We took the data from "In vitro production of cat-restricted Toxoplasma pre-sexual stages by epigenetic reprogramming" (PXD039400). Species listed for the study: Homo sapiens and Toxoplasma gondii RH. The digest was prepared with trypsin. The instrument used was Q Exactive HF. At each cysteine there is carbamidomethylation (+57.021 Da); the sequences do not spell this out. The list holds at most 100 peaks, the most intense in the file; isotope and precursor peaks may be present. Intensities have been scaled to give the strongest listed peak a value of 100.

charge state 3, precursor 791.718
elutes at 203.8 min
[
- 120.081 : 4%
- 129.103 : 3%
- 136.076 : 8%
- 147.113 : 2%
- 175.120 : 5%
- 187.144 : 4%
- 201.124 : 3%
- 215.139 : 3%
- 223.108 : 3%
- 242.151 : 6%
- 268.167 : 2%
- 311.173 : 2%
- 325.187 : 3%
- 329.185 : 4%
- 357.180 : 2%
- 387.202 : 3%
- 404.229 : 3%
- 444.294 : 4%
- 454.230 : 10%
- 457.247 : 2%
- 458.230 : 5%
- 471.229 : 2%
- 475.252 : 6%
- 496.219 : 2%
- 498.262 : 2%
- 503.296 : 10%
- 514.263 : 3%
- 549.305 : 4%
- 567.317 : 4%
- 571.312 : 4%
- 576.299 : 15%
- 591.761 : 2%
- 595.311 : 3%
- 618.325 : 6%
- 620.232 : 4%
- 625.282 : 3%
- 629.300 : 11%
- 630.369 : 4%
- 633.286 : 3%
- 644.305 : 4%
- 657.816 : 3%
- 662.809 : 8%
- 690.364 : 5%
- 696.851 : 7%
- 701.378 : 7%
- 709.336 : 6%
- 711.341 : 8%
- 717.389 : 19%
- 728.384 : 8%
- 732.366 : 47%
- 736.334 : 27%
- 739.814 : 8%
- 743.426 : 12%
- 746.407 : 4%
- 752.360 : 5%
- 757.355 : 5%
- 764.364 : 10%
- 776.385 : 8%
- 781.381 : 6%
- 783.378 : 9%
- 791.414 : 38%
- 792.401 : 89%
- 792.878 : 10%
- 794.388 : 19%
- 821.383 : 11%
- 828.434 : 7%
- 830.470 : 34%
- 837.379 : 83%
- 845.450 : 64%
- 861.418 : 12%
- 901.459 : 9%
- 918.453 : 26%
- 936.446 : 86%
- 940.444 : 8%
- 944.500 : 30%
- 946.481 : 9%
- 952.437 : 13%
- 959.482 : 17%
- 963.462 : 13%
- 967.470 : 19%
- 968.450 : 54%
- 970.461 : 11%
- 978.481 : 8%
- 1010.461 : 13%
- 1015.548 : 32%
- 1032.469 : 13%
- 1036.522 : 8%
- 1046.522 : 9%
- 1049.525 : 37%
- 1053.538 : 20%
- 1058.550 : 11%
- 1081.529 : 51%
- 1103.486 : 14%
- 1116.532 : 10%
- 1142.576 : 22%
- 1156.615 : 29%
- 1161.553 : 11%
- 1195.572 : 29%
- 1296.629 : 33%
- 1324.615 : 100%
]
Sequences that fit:
#1 YSDADRLFLNEIVTCTQEAK (0.99)
Mods: only the fixed ones; Molecular formula: C102H161N27O36S; Monoisotopic mass: 2372.1318 Da; Bond coverage: 11 of 19; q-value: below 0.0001; Observed mass: 2372.132 Da
Identified fragments:
  120.081 imm F
  129.103 y1-H2O
  136.076 imm Y
  147.113 y1
  201.124 y2-NH3
  223.108 a2
  329.185 y3-H2O
  357.180 int(LNE)
  457.247 y4-H2O
  458.230 y4-NH3
  475.252 y4
  576.299 y5
  662.809 b11^2
  736.334 y6
  821.383 b7
  837.379 y7
  936.446 y8
  968.450 b8
  1049.525 y9
  1053.538 a9
  1081.529 b9
  1161.553 y10-NH3
  1195.572 b10
  1296.629 a11
  1324.615 b11